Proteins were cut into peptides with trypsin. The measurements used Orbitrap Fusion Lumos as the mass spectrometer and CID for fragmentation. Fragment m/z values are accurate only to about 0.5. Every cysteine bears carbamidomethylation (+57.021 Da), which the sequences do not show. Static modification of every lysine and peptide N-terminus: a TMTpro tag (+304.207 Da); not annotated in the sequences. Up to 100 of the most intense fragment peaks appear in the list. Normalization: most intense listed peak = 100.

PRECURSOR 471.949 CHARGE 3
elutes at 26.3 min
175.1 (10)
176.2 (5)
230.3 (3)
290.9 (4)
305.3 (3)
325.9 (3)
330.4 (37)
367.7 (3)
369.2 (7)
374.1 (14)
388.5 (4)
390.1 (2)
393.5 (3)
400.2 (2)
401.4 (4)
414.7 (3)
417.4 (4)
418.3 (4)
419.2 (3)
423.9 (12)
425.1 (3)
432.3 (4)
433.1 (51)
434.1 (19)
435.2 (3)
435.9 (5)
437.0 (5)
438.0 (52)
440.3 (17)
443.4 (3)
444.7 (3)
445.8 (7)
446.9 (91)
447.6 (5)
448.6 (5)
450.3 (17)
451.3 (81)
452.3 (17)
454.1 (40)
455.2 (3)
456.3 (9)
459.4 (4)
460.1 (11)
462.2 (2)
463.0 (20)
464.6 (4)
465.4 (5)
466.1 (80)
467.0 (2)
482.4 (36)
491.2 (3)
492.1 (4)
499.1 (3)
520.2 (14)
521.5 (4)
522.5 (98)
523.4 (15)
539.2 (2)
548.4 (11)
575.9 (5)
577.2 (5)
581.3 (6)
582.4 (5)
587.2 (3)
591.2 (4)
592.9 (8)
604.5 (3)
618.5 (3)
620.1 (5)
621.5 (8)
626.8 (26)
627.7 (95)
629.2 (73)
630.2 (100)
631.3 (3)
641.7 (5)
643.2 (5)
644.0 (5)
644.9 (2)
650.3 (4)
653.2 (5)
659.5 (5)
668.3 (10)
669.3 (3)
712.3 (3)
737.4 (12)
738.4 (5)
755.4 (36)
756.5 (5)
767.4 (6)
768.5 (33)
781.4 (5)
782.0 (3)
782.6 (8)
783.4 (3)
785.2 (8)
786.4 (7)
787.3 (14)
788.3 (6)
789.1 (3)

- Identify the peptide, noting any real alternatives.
  IYSSHAK, high, 95%

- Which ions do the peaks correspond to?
  y3++ 330.4 | y4++ 374.1 | b1 418.3 | b5-H2O++ 438.0 | b5++ 446.9 | y1 451.3 | y1 isotope 452.3 | precursor-H2O+++ 466.1 | b6++ 482.4 | y2 522.5 | y2 isotope 523.4 | b2 581.3 | b3 668.3 | b3 isotope 669.3 | b4-H2O 737.4 | b4-H2O isotope 738.4 | b4 755.4 | b4 isotope 756.5

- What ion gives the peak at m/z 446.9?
  The m/z 446.9 peak is b5++, meaning the first 5 residues (IYSSH), charge 2+.

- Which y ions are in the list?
  y1, y2, y3 and y4.

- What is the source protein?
  Transcription initiation factor TFIID subunit 9B (TAF9B, Q9HBM6), residues 56 to 62; it is shared, with other genes numbering 1.

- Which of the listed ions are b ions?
  b1, b2, b3, b4, b5 and b6.